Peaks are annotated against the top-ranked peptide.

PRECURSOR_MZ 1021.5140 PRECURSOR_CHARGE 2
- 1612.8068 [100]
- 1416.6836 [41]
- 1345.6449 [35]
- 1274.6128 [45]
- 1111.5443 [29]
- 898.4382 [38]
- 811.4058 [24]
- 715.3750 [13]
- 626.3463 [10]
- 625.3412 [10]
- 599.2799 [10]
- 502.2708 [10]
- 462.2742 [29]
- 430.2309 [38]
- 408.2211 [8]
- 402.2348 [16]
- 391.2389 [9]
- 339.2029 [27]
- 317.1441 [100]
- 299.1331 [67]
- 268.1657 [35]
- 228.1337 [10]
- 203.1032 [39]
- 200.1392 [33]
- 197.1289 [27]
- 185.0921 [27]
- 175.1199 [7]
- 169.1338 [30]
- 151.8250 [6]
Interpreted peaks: 391.2389 (y3); 462.2742 (y4); 625.3412 (y5); 811.4058 (y7); 898.4382 (y8); 1111.5443 (y10); 1274.6128 (y11); 1345.6449 (y12); 1416.6836 (y13); 1612.8068 (y15); 203.1032 (b2); 317.1441 (b3); 430.2309 (b4); 626.3463 (b6); 185.0921 (b2-H2O); 299.1331 (b3-H2O); 402.2348 (a4); 169.1338 (PV-CO internal); 197.1289 (PV internal); 200.1392 (NL-CO internal); 228.1337 (NL internal); 268.1657 (PVA internal); 339.2029 (PVAA internal); 502.2708 (PVAAY internal)
Potential peptides:
  TTNLPVAAYNVSGEYAMIK [confident]
Modified residues: none
Precursor error: -2.7 ppm
Backbone bonds with an ion: 12 of 18
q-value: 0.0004
Residues whose order the peaks leave open: P5-V6, N10-V11, G13-E14, M17-K19

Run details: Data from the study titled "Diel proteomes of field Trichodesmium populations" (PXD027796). Sample details: organism: Trichodesmium; material: colonies of mixed morphology; setting: open ocean surface, subtropical Atlantic; extract: SDS protein extract, tryptic digest. For digestion, trypsin was used. Run on Q Exactive HF.